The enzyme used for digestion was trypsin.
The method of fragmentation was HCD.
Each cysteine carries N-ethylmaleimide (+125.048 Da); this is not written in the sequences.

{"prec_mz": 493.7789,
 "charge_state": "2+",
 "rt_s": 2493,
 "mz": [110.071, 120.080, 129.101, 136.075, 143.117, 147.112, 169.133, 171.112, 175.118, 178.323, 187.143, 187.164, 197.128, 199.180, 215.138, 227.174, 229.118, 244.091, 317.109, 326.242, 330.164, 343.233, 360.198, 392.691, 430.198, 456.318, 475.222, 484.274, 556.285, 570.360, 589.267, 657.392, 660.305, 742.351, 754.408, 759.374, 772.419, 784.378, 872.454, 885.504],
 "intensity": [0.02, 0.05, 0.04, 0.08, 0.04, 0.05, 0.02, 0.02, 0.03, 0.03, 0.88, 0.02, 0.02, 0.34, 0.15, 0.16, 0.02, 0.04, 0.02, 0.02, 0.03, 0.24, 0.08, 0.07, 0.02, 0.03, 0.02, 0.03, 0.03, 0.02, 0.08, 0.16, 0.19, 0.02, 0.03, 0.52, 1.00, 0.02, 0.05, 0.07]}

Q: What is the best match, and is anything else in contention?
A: TLDSNLPVK [99%]

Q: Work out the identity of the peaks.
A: y7 = 772.419; a2 = 187.143; y3 = 343.233; y6 = 657.392; b2 = 215.138; y8 = 885.504; y1 = 147.112; y1-18 = 129.101; y7-18 = 754.408; y4 = 456.318; b3 = 330.164; y5 = 570.360; int. DSN = 317.109; b2-18 = 197.128; int. LD = 229.118

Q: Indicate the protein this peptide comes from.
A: RHTO0S04e07690g1_1 (RHTO0S_04e07690g, A0A061AY60, Rhodotorula toruloides), residues 337 to 345; the same sequence is also encoded elsewhere (other genes: 2).

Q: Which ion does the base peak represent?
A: mz=772.419; ion=y7; description=the last 7 residues (DSNLPVK), charge 1+

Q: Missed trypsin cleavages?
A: The peptide contains none.

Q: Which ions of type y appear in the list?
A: y1, y3, y4, y5, y6, y7 and y8.